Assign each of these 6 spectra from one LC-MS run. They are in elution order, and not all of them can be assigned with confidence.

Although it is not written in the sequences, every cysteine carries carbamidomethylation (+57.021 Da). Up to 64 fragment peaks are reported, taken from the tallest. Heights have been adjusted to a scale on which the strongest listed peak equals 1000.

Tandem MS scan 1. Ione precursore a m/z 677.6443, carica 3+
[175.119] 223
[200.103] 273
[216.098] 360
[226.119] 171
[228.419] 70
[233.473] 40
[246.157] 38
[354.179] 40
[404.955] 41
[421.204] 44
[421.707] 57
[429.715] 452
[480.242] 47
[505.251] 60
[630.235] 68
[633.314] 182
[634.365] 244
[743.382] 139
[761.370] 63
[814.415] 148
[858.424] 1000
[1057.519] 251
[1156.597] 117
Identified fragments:
175.119: y1 +R
246.157: y2 +A
505.251: y4 +QM
633.314: y5 +Q
761.370: y6 +Q
858.424: y7 +P
429.715: y7^2+
480.242: y8^2+ +T
216.098: b2 +SQ
421.204: y7-NH3^2+
226.119: int(PQ)
354.179: int(PQQ)
630.235: int(PTSNDD)
Proposed sequence: SQNPTSNDDLTPQQQMAR - fairly confident
Molecular formula: C80H131N27O33S; Theoretical neutral mass: 2029.9123 Da; Source protein: Cytochrome c oxidase assembly protein CtaG (ctaG, A0A0H3CBS6); Organism: Caulobacter vibrioides

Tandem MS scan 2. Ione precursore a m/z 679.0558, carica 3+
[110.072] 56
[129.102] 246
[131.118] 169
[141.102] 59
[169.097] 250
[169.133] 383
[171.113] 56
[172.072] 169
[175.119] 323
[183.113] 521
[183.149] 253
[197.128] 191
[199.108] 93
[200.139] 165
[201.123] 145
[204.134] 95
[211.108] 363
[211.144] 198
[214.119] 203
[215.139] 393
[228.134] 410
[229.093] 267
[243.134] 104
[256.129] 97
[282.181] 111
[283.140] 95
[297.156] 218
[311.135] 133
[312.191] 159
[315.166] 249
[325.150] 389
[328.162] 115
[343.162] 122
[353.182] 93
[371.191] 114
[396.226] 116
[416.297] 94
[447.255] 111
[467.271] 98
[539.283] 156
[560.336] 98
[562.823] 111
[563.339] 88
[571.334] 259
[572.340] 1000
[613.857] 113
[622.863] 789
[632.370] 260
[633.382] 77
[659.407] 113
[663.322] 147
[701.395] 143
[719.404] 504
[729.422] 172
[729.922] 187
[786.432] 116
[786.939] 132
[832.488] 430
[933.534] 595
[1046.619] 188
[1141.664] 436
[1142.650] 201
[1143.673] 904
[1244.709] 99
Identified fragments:
204.134: y2 +GK
447.255: y4 +KD
560.336: y5 +I
659.407: y6 +V
1141.664: y11
571.334: y11^2+
243.134: b2 +LE
129.102: y1-H2O
562.823: y11-NH3^2+
215.139: a2
312.191: a3
Proposed sequence: LEPVSSPAIPNGTLVIKDGK - fairly confident
Molecular formula: C91H155N23O29; Theoretical neutral mass: 2034.1361 Da; Source protein: Imidazolonepropionase related amidohydrolase (CCNA_02051, A0A0H3C8U8); Organism: Caulobacter vibrioides

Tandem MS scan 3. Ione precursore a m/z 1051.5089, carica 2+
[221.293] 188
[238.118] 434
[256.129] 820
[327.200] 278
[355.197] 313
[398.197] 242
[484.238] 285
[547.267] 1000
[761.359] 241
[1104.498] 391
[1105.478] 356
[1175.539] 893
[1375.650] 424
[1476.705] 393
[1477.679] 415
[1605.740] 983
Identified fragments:
547.267: y5
761.359: y7 +VD
1104.498: y10 +DLD
1175.539: y11 +A
1375.650: y13 +SL
1476.705: y14 +T
1605.740: y15 +E
398.197: b5
238.118: int(APS-H2O)
256.129: int(APS)
355.197: int(PSAV)
484.238: int(PSAVE)
Proposed sequence: AAPSAVETSLADLDVDGMSPR - fairly confident
Molecular formula: C87H144N24O34S; Theoretical neutral mass: 2100.9997 Da; Source protein: DNA mismatch repair protein MutS (mutS, Q9AC54); Organism: Caulobacter vibrioides

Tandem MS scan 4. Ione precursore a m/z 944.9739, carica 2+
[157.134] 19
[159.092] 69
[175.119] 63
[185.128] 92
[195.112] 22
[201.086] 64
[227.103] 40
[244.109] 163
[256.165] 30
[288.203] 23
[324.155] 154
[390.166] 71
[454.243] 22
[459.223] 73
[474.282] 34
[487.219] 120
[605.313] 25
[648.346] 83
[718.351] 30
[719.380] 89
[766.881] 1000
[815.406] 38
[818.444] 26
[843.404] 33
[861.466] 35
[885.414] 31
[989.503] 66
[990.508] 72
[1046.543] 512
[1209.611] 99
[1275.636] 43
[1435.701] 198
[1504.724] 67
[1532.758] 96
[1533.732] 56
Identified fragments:
175.119: y1 +R
648.346: y6
719.380: y7 +A
818.444: y8 +V
1046.543: y10 +PM
1209.611: y11 +Y
605.313: y11^2+
1435.701: y13 +PE
718.351: y13^2+
1532.758: y14 +P
766.881: y14^2+
244.109: b2 +WG
454.243: b4 +LP
843.404: b7 +PEY
815.406: a7
195.112: int(PP)
227.103: int(PE)
324.155: int(PPE)
390.166: int(PEY)
487.219: int(PPEY)
159.092: Imm-W
Proposed sequence: WGLPPEYPMVAPAYAAR - confident
Molecular formula: C90H129N21O22S; Theoretical neutral mass: 1887.9342 Da; Source protein: ROS/MUCR transcriptional regulator (CCNA_01418, A0A0H3C7B0); Organism: Caulobacter vibrioides

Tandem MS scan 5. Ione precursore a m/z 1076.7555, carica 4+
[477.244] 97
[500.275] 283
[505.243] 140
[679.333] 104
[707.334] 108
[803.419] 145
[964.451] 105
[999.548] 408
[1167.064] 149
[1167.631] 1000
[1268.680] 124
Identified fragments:
803.419: y7
999.548: y9 +PV
500.275: y9^2+
1167.631: y11 +PA
1268.680: y12 +T
1167.064: y21^2+
707.334: b7
964.451: b9 +AW
679.333: a7
505.243: int(PPYF)
Proposed sequence: VTGGQTYAWEADSTYVQNPPYFPNMSMTPAPVTDIVEAR - tentative

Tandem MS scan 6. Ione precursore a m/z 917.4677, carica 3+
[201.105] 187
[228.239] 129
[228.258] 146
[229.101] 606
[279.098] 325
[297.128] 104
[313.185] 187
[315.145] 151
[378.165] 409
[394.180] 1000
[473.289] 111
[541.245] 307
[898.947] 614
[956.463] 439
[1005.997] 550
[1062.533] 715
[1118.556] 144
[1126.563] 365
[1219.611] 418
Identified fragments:
473.289: y4
898.947: y16^2+
956.463: y17^2+ +D
1005.997: y18^2+ +V
1062.533: y19^2+ +L
1126.563: y20^2+ +Q
1219.611: y21^2+ +W
313.185: b3 +IAQ
315.145: int(QW)
Proposed sequence: IAQWQLVDSNAEALSFFELDAARR - fairly confident
Molecular formula: C123H188N34O38; Theoretical neutral mass: 2749.3824 Da; Source protein: Soluble lytic murein transglycosylase SdpA (sdpA, A0A0H3C7P1); Organism: Caulobacter vibrioides

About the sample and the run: Organism(s): Caulobacter vibrioides. Sample conditions: strain: NA1000 derivative; material: cells; extract: anti-FLAG co-immunoprecipitation after formaldehyde crosslinking. Peptides were produced with trypsin as the protease. Precursors were fragmented using HCD; instrument: Q Exactive Plus.